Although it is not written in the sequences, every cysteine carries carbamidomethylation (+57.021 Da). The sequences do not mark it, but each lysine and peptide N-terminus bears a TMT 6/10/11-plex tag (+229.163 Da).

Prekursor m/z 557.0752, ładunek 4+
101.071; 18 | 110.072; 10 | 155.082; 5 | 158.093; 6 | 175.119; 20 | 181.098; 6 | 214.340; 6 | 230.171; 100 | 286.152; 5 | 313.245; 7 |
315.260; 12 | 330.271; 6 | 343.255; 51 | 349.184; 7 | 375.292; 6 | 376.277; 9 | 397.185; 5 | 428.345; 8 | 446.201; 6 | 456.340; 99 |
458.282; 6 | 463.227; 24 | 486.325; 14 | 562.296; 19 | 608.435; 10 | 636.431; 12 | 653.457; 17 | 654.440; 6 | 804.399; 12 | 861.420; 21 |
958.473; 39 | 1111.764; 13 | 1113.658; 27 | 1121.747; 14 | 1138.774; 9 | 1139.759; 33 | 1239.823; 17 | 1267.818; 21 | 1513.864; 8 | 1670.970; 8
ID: LLPTQKQPGGGQVNSSR (0.99)
Modifications: only the fixed ones; Formula: C90[13C]8H167N27[15N]2O29; Calculated mass: 2224.2694 Da; Intensity explained: 81%; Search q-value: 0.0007; Measured neutral mass: 2224.272 Da
Assigned peaks:
y1 +R: 175.119
y3 +SS: 349.184
y4 +N: 463.227
y5 +V: 562.296
y8 +GGQ: 804.399
y9 +G: 861.420
y10 +P: 958.473
b1 +L: 343.255
b2 +L: 456.340
b4 +PT: 654.440
b6 +QK: 1139.759
b7 +Q: 1267.818
y1-17: 158.093
y4-17: 446.201
b4-18: 636.431
b6-18: 1121.747
a1: 315.260
a2: 428.345
a6: 1111.764
a7: 1239.823
int(PG): 155.082
int(PGGGQ): 397.185
int(QK): 486.325
imm. Q: 101.071
intact tag: 230.171

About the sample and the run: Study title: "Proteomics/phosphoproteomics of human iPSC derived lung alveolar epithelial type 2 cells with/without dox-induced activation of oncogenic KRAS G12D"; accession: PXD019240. The sample was prepared from Homo sapiens. Sample conditions: strain: iPSC line with NKX2-1 GFP and SFTPC tdTomato reporters; material: iPSC-derived alveolar epithelial type 2 cells; genotype: doxycycline-inducible KRAS G12D in AAVS1; extract: whole proteome; tmt mix: doxycycline vs vehicle. Enzyme used for proteolysis: trypsin. Acquisition instrument: Q Exactive HF-X. The software merged each recognised isotope cluster into one peak at charge 1.